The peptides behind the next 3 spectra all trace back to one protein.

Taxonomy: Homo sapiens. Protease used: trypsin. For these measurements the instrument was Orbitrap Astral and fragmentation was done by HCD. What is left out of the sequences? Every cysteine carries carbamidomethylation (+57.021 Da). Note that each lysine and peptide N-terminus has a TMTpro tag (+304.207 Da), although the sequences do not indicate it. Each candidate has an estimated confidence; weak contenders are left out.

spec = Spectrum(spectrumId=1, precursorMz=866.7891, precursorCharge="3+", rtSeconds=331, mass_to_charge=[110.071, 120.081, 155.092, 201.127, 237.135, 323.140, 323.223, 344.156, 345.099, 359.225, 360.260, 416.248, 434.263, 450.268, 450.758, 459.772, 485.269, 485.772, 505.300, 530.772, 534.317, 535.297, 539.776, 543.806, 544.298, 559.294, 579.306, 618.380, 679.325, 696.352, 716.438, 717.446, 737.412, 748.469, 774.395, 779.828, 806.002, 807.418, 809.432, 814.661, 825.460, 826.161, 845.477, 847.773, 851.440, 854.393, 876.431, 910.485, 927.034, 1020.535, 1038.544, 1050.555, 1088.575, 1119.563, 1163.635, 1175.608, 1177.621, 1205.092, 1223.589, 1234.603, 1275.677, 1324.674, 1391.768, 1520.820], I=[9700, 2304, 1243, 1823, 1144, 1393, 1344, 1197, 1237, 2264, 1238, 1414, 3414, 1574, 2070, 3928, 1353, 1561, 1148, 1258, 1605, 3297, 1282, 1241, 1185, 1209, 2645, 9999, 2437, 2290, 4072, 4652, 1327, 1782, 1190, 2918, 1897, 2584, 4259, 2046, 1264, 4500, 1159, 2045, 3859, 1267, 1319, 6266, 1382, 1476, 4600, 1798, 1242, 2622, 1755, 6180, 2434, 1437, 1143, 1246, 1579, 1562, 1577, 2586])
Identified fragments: 559.294 is y5; 696.352 is y6; 809.432 is y7; 910.485 is y8; 1038.544 is y9; 1175.608 is y10; 1520.820 is y13; 434.263 is b1; 505.300 is b2; 618.380 is b3; 717.446 is b4; 1177.621 is b8; 1324.674 is b9; 1020.535 is b15 2+; 679.325 is y6-NH3; 579.306 is y10-H2O 2+; 237.135 is internal-VH; 110.071 is Imm-H; 120.081 is Imm-F
Candidate: EAIVNSCVFVHQTLHQANAR
Reliability: 0.99

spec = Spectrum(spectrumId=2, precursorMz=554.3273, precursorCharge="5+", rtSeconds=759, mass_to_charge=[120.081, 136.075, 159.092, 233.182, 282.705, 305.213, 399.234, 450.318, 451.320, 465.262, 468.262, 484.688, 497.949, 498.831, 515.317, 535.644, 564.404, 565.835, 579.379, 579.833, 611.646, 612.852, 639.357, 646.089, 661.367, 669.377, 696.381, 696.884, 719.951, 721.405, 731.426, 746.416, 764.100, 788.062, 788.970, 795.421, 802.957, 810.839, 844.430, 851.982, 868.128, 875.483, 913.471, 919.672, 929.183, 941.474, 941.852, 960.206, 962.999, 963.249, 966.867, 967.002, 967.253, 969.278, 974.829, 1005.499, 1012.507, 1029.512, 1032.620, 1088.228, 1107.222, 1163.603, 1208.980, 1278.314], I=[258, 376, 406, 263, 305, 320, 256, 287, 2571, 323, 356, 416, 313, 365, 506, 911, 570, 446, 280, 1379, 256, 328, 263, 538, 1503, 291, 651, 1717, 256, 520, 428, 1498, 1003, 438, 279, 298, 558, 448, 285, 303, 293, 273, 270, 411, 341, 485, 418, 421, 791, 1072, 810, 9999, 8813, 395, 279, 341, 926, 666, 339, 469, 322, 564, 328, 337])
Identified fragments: 451.320 is y1; 564.404 is y2; 282.705 is y2 2+; 515.317 is b3 2+; 579.833 is b4 2+; 661.367 is b5 2+; 696.884 is b6 2+; 746.416 is b7 2+; 802.957 is b8 2+; 136.075 is Imm-Y; 305.213 is cleaved tag
Candidate: YKEEYAVLISEAQAIK
Reliability: 0.99

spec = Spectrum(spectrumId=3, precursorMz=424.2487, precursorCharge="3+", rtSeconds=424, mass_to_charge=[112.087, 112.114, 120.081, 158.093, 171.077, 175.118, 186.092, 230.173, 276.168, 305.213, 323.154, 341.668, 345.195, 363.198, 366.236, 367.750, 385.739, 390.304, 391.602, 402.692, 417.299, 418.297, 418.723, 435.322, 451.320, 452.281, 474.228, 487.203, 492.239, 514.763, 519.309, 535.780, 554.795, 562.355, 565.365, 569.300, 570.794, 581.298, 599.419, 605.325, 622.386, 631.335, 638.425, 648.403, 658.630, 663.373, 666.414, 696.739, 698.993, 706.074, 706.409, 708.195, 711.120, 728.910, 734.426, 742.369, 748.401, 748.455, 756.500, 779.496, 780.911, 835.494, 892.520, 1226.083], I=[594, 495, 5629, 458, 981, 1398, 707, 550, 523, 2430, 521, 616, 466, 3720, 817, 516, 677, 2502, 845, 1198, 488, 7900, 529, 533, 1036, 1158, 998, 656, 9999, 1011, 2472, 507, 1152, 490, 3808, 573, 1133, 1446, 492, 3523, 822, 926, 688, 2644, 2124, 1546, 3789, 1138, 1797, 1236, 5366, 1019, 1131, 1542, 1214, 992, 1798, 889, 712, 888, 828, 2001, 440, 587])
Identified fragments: 175.118 is y1; 276.168 is y2; 363.198 is y3; 492.239 is y4; 605.325 is y5; 418.297 is b1; 565.365 is b2; 666.414 is b3; 779.496 is b4; 158.093 is y1-NH3; 474.228 is y4-H2O; 648.403 is b3-H2O; 390.304 is a1; 112.087 is Imm-R-NH3; 120.081 is Imm-F; 305.213 is cleaved tag
Candidate: IFTIESTR
Reliability: 0.99

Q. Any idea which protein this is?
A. Cytoplasmic dynein 1 heavy chain 1 (DYNC1H1, Q14204).